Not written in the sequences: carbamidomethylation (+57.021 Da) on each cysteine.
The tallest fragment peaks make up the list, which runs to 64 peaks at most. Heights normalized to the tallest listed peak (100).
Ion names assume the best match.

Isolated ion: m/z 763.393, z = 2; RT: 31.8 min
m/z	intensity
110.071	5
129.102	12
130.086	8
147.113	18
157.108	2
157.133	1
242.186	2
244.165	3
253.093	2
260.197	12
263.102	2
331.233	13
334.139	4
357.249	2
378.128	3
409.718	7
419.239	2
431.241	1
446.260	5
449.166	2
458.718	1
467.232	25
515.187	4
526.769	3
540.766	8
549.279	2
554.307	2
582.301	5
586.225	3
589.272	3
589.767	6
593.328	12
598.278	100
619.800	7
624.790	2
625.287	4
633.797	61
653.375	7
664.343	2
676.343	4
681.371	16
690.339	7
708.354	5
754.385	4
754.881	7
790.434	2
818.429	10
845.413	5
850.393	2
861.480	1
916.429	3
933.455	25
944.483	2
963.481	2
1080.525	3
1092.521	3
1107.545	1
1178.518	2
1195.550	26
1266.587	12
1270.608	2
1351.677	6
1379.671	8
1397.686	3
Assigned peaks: {"147.113": "y1 +K", "260.197": "y2 +L", "331.233": "y3 +A", "446.260": "y4 +D", "593.328": "y5 +F", "708.354": "y6 +D", "845.413": "y7 +H", "944.483": "y8 +V", "1107.545": "y9 +Y", "1270.608": "y10 +Y", "419.239": "b3 +RVY", "582.301": "b4 +Y", "681.371": "b5 +V", "818.429": "b6 +H", "409.718": "b6(2+)", "933.455": "b7 +D", "467.232": "b7(2+)", "1080.525": "b8 +F", "540.766": "b8(2+)", "1195.550": "b9 +D", "598.278": "b9(2+)", "1266.587": "b10 +A", "633.797": "b10(2+)", "1379.671": "b11 +L", "690.339": "b11(2+)", "129.102": "y1-H2O", "130.086": "y1-NH3", "242.186": "y2-H2O", "1351.677": "y11-H2O", "664.343": "b5-NH3", "916.429": "b7-NH3", "458.718": "b7-NH3(2+)", "1178.518": "b9-NH3", "589.272": "b9-H2O(2+)", "589.767": "b9-NH3(2+)", "624.790": "b10-H2O(2+)", "625.287": "b10-NH3(2+)", "554.307": "a4", "653.375": "a5", "790.434": "a6", "754.385": "p-H2O(2+)", "754.881": "p-NH3(2+)", "253.093": "internal HD", "263.102": "internal DF", "334.139": "internal FDA", "378.128": "internal DFD", "449.166": "internal DFDA", "515.187": "internal HDFD", "110.071": "imm. H"}
Matches:
* RVYYVHDFDALK: almost certain
Mods: none
Molecular formula: C72H104N18O19
Intensity explained: 93%
Taxon: Homo sapiens
Order taken from the database: R1-V2

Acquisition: The origin of the sample is Homo sapiens. Cleavage enzyme: trypsin. Data were collected with HCD fragmentation on Q Exactive.